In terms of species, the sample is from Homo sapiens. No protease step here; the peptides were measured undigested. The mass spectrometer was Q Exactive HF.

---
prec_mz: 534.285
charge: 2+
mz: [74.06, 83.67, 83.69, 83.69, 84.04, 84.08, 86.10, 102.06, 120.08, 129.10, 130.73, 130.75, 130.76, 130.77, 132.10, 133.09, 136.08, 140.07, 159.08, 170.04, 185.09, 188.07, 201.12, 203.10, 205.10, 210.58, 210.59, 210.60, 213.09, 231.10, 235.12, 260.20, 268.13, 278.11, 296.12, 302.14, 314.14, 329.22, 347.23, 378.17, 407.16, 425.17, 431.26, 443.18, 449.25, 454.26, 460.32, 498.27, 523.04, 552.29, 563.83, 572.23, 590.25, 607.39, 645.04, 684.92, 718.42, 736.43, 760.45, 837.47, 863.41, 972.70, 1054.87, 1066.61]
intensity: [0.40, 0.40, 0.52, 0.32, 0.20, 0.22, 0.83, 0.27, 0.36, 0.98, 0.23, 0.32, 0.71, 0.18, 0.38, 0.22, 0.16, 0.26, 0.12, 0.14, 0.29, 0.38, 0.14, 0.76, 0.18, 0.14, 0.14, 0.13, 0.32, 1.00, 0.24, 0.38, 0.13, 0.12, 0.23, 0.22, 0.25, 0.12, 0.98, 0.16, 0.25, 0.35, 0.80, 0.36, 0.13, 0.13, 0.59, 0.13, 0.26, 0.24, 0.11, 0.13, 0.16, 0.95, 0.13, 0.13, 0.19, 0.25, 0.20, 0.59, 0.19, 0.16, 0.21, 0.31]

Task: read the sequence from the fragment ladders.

Given a precursor m/z of 534.285 and a charge of 2+, the neutral mass equals 1066.555 Da.

y ladder (C-terminus first), start = water + proton (19.018):
y1 132.10: +113.08 = L/I
y2 260.20: +128.10 = K
y3 347.23: +87.03 = S
y4 460.32: +113.09 = L/I
y5 607.39: +147.07 = F
y6 736.43: +129.04 = E
y7 837.47: +101.04 = T
Step from the final y ion to the whole peptide (MH+): 230.09 = tentatively E + T, or M + V, order unknown

Result: [230.09]TEFLSKL, incomplete where a mass is shown. Any L could be I.

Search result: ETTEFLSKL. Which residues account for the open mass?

The gap of 230.09 is ET, calculated 230.090.
The peptide's calculated mass is 1066.555 Da.

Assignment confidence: 0.99
Ions assigned: y1 at 132.10, y2 at 260.20, y3 at 347.23, y4 at 460.32, y5 at 607.39, y6 at 736.43, y7 at 837.47, b2 at 231.10, y3-H2O at 329.22, y6-H2O at 718.42, b2-H2O at 213.09, b3-H2O at 314.14, b4-H2O at 443.18, b5-H2O at 590.25, a1 at 102.06, a2 at 203.10, internal-LS at 201.12, internal-TEF at 378.17, immonium T at 74.06, immonium E-H2O at 84.04, immonium K-NH3 at 84.08, immonium L/I at 86.10, immonium F at 120.08